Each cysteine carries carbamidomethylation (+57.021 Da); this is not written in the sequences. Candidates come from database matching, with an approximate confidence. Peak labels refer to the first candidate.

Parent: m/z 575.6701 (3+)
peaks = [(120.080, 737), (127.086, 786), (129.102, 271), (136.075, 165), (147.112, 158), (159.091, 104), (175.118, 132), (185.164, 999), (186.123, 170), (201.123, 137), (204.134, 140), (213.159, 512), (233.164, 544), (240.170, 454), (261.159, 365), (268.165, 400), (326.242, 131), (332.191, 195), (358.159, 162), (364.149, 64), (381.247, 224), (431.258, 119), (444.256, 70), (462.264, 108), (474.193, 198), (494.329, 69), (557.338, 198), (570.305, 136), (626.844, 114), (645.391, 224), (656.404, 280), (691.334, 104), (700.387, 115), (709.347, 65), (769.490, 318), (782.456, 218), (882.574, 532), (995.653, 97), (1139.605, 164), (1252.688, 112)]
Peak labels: 120.080: F immonium | 129.102: y1-H2O | 147.112: y1 | 185.164: a2 | 186.123: y2-H2O | 204.134: y2 | 213.159: b2 | 233.164: internal LF-CO | 261.159: internal LF | 326.242: b3 | 332.191: y4 | 358.159: internal IDE | 431.258: y5 | 570.305: y11++ | 626.844: y12++ | 645.391: y7 | 700.387: y13++ | 782.456: y8 | 1139.605: y11 | 1252.688: y12
Possible peptides:
* VILFIDEIHTIVGAGK (prob. 0.99)
Theoretical neutral mass: 1723.9873 Da; Matched intensity: 55%; Cleavages seen: 10 of 15; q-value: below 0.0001; Protein match: Uncharacterized protein (PHATRDRAFT_26173, B7FUC8); Organism: Phaeodactylum tricornutum; Measured neutral mass: 1723.988 Da; Residues whose order the peaks leave open: V1-I2, D6-I8, T10-I11, G13-A14

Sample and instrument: Taxon: Phaeodactylum tricornutum. Sample details: material: cells. The proteins had been digested by trypsin. Measured on Q Exactive Plus.